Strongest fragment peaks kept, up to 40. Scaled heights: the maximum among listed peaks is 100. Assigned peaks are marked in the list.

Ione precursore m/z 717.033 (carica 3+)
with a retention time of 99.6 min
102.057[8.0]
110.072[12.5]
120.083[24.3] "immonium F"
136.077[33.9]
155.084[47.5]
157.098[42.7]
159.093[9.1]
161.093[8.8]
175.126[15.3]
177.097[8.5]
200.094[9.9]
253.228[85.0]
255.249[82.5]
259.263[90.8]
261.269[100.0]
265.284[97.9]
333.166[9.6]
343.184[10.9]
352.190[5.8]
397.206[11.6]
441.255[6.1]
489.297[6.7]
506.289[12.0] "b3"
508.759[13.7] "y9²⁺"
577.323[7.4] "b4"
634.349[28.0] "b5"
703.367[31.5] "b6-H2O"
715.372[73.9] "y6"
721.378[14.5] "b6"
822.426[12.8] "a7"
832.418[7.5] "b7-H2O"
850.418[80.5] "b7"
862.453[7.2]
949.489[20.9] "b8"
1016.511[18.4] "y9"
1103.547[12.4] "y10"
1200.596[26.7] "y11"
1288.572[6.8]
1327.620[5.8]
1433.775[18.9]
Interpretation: (tmtpro)-GGSAGSEVPSPGFPENLSR
Assignment confidence: 99%
Chemical formula: C86[13C]7H146N24[15N]2O32
Explained intensity: 34%
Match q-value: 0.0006
Observed mass: 2148.077 Da
Stretches of unproven order: G1-S3, P11-F13, P14-R19

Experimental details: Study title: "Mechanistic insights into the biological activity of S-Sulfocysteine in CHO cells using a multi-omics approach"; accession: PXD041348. The sample was obtained from Cricetulus griseus. Sample details: run type: fraction series; strain: CHO-K1 GS; material: cells; extract: tryptic peptides, high pH reversed-phase fraction; fraction: fraction 2. Digest: trypsin. The instrument in this experiment was timsTOF Pro.